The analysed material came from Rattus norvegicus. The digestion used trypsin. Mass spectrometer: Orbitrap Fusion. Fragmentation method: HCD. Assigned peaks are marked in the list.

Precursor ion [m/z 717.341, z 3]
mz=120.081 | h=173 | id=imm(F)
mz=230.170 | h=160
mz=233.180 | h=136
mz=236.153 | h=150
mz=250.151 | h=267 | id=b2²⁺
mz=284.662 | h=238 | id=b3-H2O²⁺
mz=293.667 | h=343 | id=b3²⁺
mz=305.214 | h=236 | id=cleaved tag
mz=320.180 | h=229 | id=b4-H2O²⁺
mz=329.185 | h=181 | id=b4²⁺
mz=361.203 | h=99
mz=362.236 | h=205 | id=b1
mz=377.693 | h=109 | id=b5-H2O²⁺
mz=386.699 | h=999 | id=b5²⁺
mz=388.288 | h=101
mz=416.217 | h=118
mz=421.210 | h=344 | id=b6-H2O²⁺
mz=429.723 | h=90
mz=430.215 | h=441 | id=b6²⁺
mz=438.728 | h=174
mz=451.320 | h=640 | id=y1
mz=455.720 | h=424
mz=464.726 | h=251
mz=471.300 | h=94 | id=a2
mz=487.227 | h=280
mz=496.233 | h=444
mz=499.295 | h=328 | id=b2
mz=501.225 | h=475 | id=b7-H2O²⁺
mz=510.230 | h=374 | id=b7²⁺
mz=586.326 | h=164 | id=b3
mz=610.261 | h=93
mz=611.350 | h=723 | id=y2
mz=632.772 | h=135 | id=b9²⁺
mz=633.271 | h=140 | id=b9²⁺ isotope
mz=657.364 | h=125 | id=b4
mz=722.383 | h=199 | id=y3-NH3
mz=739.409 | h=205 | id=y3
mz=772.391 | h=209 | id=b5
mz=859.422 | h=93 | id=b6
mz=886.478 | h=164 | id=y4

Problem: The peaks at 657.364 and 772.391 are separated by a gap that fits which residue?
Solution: The peaks are 115.027 apart, matching aspartate (D) with residue mass 115.027.

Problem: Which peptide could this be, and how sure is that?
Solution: {"[TMTpro]-GHSADSC[Carbamidomethyl]MNFQC[Carbamidomethyl]K[TMTpro]": "very strong, 99%"}

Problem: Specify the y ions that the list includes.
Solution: y1, y2, y3 and y4.

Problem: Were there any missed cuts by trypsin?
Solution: Zero missed sites.